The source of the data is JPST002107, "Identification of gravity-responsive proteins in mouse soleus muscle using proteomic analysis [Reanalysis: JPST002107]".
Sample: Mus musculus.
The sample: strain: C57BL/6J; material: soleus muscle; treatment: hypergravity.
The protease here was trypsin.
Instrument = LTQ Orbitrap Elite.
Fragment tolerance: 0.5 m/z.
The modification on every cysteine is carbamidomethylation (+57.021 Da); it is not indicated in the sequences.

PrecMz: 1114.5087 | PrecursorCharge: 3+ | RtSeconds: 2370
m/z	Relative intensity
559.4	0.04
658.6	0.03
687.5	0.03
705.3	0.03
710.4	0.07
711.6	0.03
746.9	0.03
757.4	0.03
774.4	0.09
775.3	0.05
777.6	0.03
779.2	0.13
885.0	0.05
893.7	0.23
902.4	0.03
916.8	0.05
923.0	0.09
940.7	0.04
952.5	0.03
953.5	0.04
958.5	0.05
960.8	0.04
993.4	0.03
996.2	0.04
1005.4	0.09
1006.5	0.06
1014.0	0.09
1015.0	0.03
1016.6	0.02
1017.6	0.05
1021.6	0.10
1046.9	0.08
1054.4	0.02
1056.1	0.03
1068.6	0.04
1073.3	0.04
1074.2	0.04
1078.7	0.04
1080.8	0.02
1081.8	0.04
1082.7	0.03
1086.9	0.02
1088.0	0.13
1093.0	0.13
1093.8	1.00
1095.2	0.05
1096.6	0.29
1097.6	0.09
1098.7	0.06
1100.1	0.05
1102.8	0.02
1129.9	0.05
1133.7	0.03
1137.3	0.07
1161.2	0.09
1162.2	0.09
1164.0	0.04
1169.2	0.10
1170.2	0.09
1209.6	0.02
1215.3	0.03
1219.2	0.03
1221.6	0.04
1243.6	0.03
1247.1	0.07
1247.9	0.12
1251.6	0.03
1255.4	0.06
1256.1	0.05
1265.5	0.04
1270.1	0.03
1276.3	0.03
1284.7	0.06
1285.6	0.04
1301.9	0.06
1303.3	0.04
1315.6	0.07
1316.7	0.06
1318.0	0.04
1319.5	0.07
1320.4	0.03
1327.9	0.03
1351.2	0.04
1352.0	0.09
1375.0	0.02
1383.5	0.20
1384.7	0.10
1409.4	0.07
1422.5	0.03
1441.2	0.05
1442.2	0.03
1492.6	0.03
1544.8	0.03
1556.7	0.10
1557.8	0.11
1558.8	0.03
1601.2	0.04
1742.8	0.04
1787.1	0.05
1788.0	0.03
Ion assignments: 705.3 is b8, 774.4 is y7, 775.3 is y7 13C, 779.2 is y16^2, 893.7 is b20^2, 902.4 is y9, 1014.0 is b23^2, 1169.2 is y25^2, 1315.6 is y13, 1316.7 is y13 13C, 1383.5 is y30^2, 1556.7 is y16, 1557.8 is y16 13C, 1742.8 is y18
Rank 1: GFSGLDGAKGDAGPAGP(+15.99)KGEPGSP(+15.99)GENGAP(+15.99)GQM(+15.99)GPR
Reliability: 10%
Alternatives: GFSGLDGAKGDAGP(+15.99)AGPKGEPGSP(+15.99)GENGAP(+15.99)GQM(+15.99)GPR 10%; GFSGLDGAKGDAGPAGP(+15.99)KGEPGSP(+15.99)GENGAP(+15.99)GQMGP(+15.99)R 5%; GFSGLDGAKGDAGP(+15.99)AGPKGEPGSP(+15.99)GENGAP(+15.99)GQMGP(+15.99)R 5%